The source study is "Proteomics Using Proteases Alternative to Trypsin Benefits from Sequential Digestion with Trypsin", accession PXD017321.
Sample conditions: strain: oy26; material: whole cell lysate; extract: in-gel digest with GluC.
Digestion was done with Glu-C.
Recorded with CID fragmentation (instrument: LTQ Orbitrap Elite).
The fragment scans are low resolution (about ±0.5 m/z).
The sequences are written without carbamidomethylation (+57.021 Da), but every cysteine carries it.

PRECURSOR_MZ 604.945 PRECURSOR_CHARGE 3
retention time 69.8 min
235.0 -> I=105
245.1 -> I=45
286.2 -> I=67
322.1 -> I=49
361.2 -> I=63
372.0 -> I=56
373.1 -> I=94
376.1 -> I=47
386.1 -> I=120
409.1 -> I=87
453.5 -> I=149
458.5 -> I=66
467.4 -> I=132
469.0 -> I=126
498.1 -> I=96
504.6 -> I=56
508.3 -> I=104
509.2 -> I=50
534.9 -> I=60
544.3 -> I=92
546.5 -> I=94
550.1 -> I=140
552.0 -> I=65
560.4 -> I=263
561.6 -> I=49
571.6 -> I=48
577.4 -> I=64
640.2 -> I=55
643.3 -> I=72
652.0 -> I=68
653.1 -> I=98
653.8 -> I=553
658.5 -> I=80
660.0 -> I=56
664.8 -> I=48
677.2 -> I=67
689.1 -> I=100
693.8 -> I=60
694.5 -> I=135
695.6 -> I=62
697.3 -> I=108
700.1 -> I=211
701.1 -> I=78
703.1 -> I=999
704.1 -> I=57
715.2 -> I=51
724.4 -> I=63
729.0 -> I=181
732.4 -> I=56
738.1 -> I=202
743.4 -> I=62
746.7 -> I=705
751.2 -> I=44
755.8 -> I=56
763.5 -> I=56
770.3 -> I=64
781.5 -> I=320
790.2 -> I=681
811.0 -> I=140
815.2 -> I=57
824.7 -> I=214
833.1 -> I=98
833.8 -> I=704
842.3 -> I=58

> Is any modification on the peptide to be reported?
No reportable modification.

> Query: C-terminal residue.
Glutamate, E.

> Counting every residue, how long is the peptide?
16 residues long.

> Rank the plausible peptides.
HKNYAGVYWGEVSSSE
How sure: 99%

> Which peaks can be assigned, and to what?
y2 = 235.0 | y3 = 322.1 | y4 = 409.1 | y5 = 508.3 | b7 = 770.3 | b7 2+ = 386.1 | b8 2+ = 467.4 | b9 2+ = 560.4 | b11 2+ = 653.8 | b12 2+ = 703.1 | b12 3+ = 469.0 | b13 2+ = 746.7 | b13 3+ = 498.1 | b14 2+ = 790.2 | b15 2+ = 833.8 | y7 or b12-NH3 2+ = 694.5

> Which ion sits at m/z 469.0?
The signal at m/z 469.0 corresponds to b12 3+, namely the first 12 residues (HKNYAGVYWGEV), charge 3+.

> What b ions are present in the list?
b7, b8, b9, b11, b12, b13, b14 and b15.

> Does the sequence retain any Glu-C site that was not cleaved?
1: after E11.